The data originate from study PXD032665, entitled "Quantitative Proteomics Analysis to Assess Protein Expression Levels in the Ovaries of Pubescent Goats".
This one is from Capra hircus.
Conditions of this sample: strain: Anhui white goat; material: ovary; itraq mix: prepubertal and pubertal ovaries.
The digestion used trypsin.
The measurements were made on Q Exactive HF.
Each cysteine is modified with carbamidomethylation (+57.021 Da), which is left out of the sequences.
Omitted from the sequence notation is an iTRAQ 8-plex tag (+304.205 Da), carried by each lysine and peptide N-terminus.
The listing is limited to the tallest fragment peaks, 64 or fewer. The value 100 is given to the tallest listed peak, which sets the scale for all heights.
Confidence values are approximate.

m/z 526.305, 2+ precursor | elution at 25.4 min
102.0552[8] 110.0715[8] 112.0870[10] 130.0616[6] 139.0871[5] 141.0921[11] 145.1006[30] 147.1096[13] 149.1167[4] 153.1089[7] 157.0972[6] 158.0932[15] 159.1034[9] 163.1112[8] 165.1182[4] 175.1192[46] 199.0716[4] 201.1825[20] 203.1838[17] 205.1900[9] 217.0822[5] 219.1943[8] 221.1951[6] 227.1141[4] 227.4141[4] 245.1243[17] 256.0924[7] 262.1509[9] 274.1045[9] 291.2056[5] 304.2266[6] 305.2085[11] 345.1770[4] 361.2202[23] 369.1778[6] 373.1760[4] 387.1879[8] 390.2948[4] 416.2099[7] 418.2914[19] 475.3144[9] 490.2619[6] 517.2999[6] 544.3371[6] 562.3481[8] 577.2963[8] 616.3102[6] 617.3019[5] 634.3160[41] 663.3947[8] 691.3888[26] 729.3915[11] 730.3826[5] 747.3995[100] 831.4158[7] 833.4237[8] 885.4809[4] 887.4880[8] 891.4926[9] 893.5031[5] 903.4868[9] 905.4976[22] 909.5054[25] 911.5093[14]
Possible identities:
1. LGSEVSR 0.99
Molecular formula: C37[13C]7H78N13[15N]O15; Theoretical neutral mass: 1050.5976 Da; Matched intensity: 38%; Backbone bonds with an ion: 6 of 6; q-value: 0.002; From protein: RAB11 binding and LisH domain, coiled-coil and HEAT repeat containing (RELCH, A0A8C2QZ89); Location: 501-507; Observed mass: 1050.595 Da; Residues whose order the peaks leave open: none
Peak assignments: 175.12: y1; 262.15: y2; 361.22: y3; 490.26: y4; 577.30: y5; 634.32: y6; 418.29: b1; 475.31: b2; 562.35: b3; 691.39: b4; 158.09: y1-NH3; 245.12: y2-NH3; 616.31: y6-H2O; 544.34: b3-H2O; 390.29: a1; 663.39: a4; 517.30: p-H2O^2+; 256.09: GSE-H2O internal; 274.10: GSE internal; 102.06: Imm-E; 112.09: Imm-R-NH3